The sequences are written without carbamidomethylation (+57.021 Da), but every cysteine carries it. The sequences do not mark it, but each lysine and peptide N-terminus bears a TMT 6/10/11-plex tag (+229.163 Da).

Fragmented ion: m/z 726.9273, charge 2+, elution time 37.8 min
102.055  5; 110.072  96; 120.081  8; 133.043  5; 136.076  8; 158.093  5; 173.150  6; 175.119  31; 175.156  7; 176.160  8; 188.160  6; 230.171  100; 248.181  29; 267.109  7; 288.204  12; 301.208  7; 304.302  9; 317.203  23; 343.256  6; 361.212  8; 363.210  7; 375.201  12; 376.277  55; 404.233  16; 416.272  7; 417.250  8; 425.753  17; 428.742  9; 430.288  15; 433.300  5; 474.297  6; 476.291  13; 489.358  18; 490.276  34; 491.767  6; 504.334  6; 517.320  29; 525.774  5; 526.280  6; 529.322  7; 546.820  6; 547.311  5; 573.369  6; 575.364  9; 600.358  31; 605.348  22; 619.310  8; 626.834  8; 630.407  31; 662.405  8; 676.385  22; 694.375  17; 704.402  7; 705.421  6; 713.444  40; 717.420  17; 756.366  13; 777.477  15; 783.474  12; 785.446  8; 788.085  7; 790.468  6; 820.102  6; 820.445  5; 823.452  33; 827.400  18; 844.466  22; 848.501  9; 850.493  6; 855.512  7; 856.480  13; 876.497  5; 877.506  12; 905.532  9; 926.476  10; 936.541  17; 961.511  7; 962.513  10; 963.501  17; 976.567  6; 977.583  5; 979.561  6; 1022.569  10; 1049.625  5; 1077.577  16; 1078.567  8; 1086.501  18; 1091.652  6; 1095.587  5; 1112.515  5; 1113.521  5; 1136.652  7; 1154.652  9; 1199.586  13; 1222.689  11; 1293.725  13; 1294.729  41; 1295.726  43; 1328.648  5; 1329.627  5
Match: SSIIFAGGDK
Match confidence: 0.99
Mods: only the fixed ones
Mass error: +0.7 ppm
Cleavages seen: 8 of 9
Organism: Rattus norvegicus
Neutral mass: 1451.840 Da
Order not fixed by the main ion series: G8-D9
What each peak is: 120.081 -> Imm-F, 230.171 -> cleaved tag, 317.203 -> b1, 376.277 -> y1, 404.233 -> b2, 517.320 -> b3, 605.348 -> y4, 630.407 -> b4, 676.385 -> y5, 777.477 -> b5, 823.452 -> y6, 848.501 -> b6, 905.532 -> b7, 936.541 -> y7, 1049.625 -> y8, 1077.577 -> b9, 1136.652 -> y9
Apparently also in the isolation window: DLAALHEICVAHSDELR, 3+, precursor 726.71. Ions: 175.119 -> y1, 288.204 -> y2, 529.322 -> b3, 600.358 -> b4, 619.310 -> y5, 713.444 -> b5, 756.366 -> y6, 827.400 -> y7, 926.476 -> y8, 1086.501 -> y9, 1199.586 -> y10

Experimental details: Sample origin: Rattus norvegicus. Sample conditions: material: adenohypophysis; multiplexed conditions: negative control and GnRH (gonadorelin) treated. Peptides were generated by digestion with trypsin. Data were collected with HCD fragmentation on Q Exactive HF.